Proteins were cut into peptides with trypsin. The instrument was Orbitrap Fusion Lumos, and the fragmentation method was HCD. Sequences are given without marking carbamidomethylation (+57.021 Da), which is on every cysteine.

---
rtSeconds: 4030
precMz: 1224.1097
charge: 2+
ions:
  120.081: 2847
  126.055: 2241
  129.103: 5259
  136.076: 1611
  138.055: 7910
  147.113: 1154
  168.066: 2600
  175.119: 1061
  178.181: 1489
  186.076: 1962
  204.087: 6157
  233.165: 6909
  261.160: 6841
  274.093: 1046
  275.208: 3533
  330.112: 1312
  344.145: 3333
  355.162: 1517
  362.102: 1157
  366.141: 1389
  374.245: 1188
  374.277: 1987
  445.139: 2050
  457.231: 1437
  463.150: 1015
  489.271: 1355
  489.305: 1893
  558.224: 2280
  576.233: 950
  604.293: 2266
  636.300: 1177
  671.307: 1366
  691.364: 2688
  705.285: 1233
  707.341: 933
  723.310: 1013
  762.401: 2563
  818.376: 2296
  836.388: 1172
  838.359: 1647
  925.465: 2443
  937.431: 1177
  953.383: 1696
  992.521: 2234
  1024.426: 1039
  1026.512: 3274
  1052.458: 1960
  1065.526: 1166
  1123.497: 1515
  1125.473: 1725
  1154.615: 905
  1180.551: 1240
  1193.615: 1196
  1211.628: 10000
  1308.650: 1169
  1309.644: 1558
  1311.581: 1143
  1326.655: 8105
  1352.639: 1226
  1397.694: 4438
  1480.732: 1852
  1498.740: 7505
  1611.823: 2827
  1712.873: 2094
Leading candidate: FLLDDMTITAN[Deamidated]GKTYASDDVKK (confident)
Modifications: deamidation on N11
Molecular formula: C107H171N25O38S
Precursor mass error: +4.5 ppm
Cleavages seen: 19 of 21
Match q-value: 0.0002
Measured neutral mass: 2446.205 Da
Order not shown by the fragments: F1-L2, S17-D18
Assigned peaks:
mz,ion
120.081,immonium F
129.103,y1-H2O
136.076,immonium Y
147.113,y1
233.165,a2
261.160,b2
275.208,y2
344.145,internal-LDD
362.102,internal-DDM
374.245,b3
374.277,y3
457.231,internal-LLDD
463.150,internal-DDMT
489.271,b4
489.305,y4
604.293,b5
691.364,y6
762.401,y7
818.376,b7-H2O
836.388,b7
925.465,y8
1026.512,y9
1154.615,y10
1193.615,y11-H2O
1211.628,y11
1308.650,y12-H2O
1309.644,y12-H2O M+1
1326.655,y12
1397.694,y13
1480.732,y14-H2O
1498.740,y14
1611.823,y15
1712.873,y16